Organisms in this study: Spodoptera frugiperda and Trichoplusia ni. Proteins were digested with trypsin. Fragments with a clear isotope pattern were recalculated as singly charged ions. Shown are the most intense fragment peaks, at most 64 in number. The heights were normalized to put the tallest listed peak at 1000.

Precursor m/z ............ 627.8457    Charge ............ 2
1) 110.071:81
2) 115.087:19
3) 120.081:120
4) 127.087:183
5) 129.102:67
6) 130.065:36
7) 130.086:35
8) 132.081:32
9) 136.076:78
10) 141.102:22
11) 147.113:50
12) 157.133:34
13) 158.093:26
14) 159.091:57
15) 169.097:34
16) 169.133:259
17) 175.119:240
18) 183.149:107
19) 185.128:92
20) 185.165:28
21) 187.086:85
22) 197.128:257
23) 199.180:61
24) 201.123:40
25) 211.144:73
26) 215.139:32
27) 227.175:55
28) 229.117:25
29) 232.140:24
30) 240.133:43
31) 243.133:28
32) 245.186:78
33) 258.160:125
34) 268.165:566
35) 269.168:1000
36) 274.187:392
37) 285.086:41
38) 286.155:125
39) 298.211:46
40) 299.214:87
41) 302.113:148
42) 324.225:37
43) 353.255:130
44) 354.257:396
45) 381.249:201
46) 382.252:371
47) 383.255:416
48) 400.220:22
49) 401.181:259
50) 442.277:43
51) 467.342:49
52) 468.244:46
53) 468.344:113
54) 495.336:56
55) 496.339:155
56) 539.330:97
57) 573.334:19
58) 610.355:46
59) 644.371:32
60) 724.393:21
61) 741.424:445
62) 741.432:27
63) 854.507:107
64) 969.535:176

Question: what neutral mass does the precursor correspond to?
The neutral mass is 1253.677 Da, from (m/z − 1.00728) × 2.

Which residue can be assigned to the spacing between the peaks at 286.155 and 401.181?
With a residue mass of 115.027, aspartate (D) matches the gap of 115.026.

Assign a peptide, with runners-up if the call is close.
1) VWDLPAALDVR (0.99)

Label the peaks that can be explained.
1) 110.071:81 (?)
2) 115.087:19 (?)
3) 120.081:120 (?)
4) 127.087:183 (?)
5) 129.102:67 (?)
6) 130.065:36 (?)
7) 130.086:35 (?)
8) 132.081:32 (?)
9) 136.076:78 (?)
10) 141.102:22 (?)
11) 147.113:50 (?)
12) 157.133:34 (?)
13) 158.093:26 (y1-NH3)
14) 159.091:57 (immonium W)
15) 169.097:34 (?)
16) 169.133:259 (?)
17) 175.119:240 (y1)
18) 183.149:107 (?)
19) 185.128:92 (?)
20) 185.165:28 (?)
21) 187.086:85 (?)
22) 197.128:257 (?)
23) 199.180:61 (?)
24) 201.123:40 (?)
25) 211.144:73 (?)
26) 215.139:32 (?)
27) 227.175:55 (?)
28) 229.117:25 (?)
29) 232.140:24 (?)
30) 240.133:43 (internal PAA)
31) 243.133:28 (?)
32) 245.186:78 (?)
33) 258.160:125 (a2)
34) 268.165:566 (?)
35) 269.168:1000 (?)
36) 274.187:392 (y2)
37) 285.086:41 (?)
38) 286.155:125 (b2)
39) 298.211:46 (?)
40) 299.214:87 (?)
41) 302.113:148 (?)
42) 324.225:37 (?)
43) 353.255:130 (?)
44) 354.257:396 (?)
45) 381.249:201 (?)
46) 382.252:371 (?)
47) 383.255:416 (?)
48) 400.220:22 (?)
49) 401.181:259 (b3)
50) 442.277:43 (?)
51) 467.342:49 (?)
52) 468.244:46 (internal PAALD)
53) 468.344:113 (?)
54) 495.336:56 (?)
55) 496.339:155 (?)
56) 539.330:97 (?)
57) 573.334:19 (y5)
58) 610.355:46 (?)
59) 644.371:32 (y6)
60) 724.393:21 (y7-NH3)
61) 741.424:445 (y7)
62) 741.432:27 (?)
63) 854.507:107 (y8)
64) 969.535:176 (y9)

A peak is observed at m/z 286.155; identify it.
m/z: 286.155 | Ion: b2 | Description: the first 2 residues (VW), charge 1+